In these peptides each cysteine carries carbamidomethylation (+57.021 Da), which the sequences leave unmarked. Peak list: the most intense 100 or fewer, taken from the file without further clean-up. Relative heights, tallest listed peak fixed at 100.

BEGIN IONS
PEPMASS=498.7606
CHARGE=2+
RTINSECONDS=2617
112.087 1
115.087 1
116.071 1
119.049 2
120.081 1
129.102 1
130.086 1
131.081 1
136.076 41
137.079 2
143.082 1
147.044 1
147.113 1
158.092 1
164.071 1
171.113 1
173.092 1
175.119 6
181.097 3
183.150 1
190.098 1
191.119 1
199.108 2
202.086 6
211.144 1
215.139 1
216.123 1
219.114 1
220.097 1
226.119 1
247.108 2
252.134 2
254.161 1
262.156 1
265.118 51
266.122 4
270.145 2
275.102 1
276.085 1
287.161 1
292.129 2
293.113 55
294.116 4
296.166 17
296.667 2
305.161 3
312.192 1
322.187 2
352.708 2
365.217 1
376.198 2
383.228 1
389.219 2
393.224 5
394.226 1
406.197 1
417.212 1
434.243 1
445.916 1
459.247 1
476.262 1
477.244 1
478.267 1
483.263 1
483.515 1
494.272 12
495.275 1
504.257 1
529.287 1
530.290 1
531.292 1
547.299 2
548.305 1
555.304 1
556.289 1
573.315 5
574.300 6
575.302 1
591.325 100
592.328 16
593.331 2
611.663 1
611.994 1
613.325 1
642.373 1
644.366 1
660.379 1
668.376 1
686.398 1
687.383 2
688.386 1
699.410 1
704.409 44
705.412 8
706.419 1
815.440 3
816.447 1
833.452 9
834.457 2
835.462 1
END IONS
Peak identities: 175.119 [y1]; 322.187 [y2]; 393.224 [y3]; 494.272 [y4]; 591.325 [y5]; 296.166 [y5++]; 704.409 [y6]; 352.708 [y6++]; 833.452 [y7]; 293.113 [b2]; 406.197 [b3]; 158.092 [y1-NH3]; 305.161 [y2-NH3]; 376.198 [y3-NH3]; 476.262 [y4-H2O]; 477.244 [y4-NH3]; 573.315 [y5-H2O]; 574.300 [y5-NH3]; 287.161 [y5-H2O++]; 686.398 [y6-H2O]; 687.383 [y6-NH3]; 815.440 [y7-H2O]; 275.102 [b2-H2O]; 276.085 [b2-NH3]; 265.118 [a2]; 171.113 [internal-PT-CO]; 173.092 [internal-TA]; 181.097 [internal-PT-H2O]; 183.150 [internal-LP-CO]; 191.119 [internal-AF-CO]; 199.108 [internal-PT]; 211.144 [internal-LP]; 219.114 [internal-AF]; 252.134 [internal-PTA-H2O]; 270.145 [internal-PTA]; 312.192 [internal-LPT]; 383.228 [internal-LPTA]; 417.212 [internal-PTAF]; 112.087 [imm. R-NH3]; 120.081 [imm. F]; 136.076 [imm. Y]; 137.079 [imm. Y M+1]; 266.122 [a2 M+1]; 294.116 [b2 M+1]; 296.667 [y5++ M+1]; 394.226 [y3 M+1]; 495.275 [y4 M+1]; 575.302 [y5-NH3 M+1]; 592.328 [y5 M+1]; 593.331 [y5 M+2]; 688.386 [y6-NH3 M+1]; 705.412 [y6 M+1]; 706.419 [y6 M+2]; 816.447 [y7-H2O M+1]; 834.457 [y7 M+1]; 835.462 [y7 M+2]
Best hit: YQ(deam)LPTAFR (99%)
Chemical formula: C47H69N11O13 | Error: -1.0 ppm | Intensity explained: 91% | Cleavages seen: 7 of 7 | Source protein: Xaa-Arg dipeptidase (PM20D2, Q8IYS1) | Organism: Homo sapiens | Observed mass: 995.507 Da | Order taken from the database: none

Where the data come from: The sample was taken from Homo sapiens. Fragmentation was done with HCD.